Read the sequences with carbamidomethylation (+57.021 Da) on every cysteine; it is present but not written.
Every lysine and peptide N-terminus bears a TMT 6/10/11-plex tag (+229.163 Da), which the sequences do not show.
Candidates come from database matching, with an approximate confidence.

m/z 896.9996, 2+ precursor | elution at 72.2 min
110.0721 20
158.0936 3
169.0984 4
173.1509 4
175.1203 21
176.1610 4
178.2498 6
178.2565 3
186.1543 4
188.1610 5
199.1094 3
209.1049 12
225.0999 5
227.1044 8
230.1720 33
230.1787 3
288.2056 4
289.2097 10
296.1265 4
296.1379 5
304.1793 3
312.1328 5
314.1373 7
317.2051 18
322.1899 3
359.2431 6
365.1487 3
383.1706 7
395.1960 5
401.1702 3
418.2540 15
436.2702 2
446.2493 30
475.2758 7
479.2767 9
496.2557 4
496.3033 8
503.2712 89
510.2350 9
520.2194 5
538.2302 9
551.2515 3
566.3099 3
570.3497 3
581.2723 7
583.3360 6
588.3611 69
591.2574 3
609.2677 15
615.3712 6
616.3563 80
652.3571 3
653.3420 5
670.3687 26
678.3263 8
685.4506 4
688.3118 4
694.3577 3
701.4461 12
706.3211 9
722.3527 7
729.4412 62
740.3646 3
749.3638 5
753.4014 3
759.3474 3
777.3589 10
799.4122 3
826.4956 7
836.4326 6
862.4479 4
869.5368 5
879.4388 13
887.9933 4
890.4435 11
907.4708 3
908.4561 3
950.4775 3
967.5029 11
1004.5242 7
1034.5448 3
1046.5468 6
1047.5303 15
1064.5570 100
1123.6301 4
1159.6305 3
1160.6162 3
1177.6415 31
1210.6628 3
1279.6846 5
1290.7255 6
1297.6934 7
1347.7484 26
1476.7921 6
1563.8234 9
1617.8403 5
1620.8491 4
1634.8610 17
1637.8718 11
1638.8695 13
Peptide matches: {"SEGILPAPESSHALR": "very strong, 99%"}
Elemental formula: C75[13C]4H130N21[15N]O25; Precursor mass error: +9.2 ppm; Matched intensity: 79%; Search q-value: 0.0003; Species: Desulfitobacterium hafniense; Measured neutral mass: 1791.985 Da
Identified fragments: imm. H 110.07, y1-NH3 158.09, int. PA 169.10, y1 175.12, int. PE-CO 199.11, int. HA 209.10, int. SH 225.10, int. PE 227.10, intact tag 230.17, y2 288.21, a1 289.21, int. PES-H2O 296.13, int. SHA 296.14, int. SSH 312.13, int. PES 314.14, b1 317.21, int. HAL 322.19, y3 359.24, int. SSHA 383.17, int. PAPE 395.20, int. PESS 401.17, a2 418.25, b2 446.25, a3 475.28, y4-NH3 479.28, y4 496.30, b3 503.27, int. PESSH 538.23, y5-NH3 566.31, y5 583.34, a4 588.36, int. PESSHA 609.27, b4 616.36, y6-H2O 652.36, y6-NH3 653.34, y6 670.37, a5 701.45, b5 729.44, b13++ 753.40, y7 799.41, b6 826.50, y8-NH3 879.44, parent-H2O++ 887.99, y9-NH3 950.48, y9 967.50, y10-H2O 1046.55, y10-NH3 1047.53, y10 1064.56, b9 1123.63, y11-H2O 1159.63, y11-NH3 1160.62, y11 1177.64, b10 1210.66, b11-H2O 1279.68, y12 1290.73, b11 1297.69, y13 1347.75, y14 1476.79

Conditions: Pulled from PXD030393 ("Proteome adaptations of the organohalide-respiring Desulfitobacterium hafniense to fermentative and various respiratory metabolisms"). In terms of species, the sample is from Desulfitobacterium hafniense DCB-2. Sample details: strain: DCB-2; material: cells; extract: OFF-Gel peptide fraction; fraction: 05. Protein digestion was performed with trypsin. The mass spectrometer used was Orbitrap Fusion Lumos, with HCD as the fragmentation method.